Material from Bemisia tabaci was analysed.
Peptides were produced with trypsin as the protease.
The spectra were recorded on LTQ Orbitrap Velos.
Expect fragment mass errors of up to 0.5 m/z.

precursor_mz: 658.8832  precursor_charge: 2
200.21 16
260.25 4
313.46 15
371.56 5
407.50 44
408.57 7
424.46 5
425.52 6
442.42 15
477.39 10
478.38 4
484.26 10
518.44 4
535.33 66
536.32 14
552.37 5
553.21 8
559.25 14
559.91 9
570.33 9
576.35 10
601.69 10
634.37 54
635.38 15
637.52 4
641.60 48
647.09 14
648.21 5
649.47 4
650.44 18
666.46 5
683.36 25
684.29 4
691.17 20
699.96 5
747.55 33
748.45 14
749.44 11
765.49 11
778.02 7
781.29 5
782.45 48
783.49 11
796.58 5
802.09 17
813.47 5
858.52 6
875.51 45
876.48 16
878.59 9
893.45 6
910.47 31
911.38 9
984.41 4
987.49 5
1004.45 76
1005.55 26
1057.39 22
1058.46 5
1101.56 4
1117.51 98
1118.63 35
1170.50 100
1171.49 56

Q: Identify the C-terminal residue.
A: Residue: lysine (K).

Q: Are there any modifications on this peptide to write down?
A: Modifications to report: none.

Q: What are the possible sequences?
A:
  AQIEQIVQFLK (confidence 0.99)

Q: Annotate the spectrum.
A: b10 at 1170.50, y9 at 1117.51, y8 at 1004.45, y4 at 535.33, b10 isotope at 1171.49, y5 at 634.37, b7 at 782.45, y7 at 875.51, y3 at 407.50, y9 isotope at 1118.63, y6 at 747.55, b8 at 910.47, y8 isotope at 1005.55, b6 at 683.36, b9 at 1057.39, y7 isotope at 876.48, b2 at 200.21, b4 at 442.42, y5 isotope at 635.38, y4 isotope at 536.32, y6 isotope at 748.45, y9^2+ at 559.25, b7 isotope at 783.49, b7-NH3 at 765.49, b8 isotope at 911.38, b5 at 570.33, b5-NH3 at 553.21, y3 isotope at 408.57, b8-NH3 at 893.45, y7-NH3 at 858.52, b6-NH3 at 666.46, b9 isotope at 1058.46, y8-NH3 at 987.49, b5-H2O at 552.37, y2 at 260.25, b6 isotope at 684.29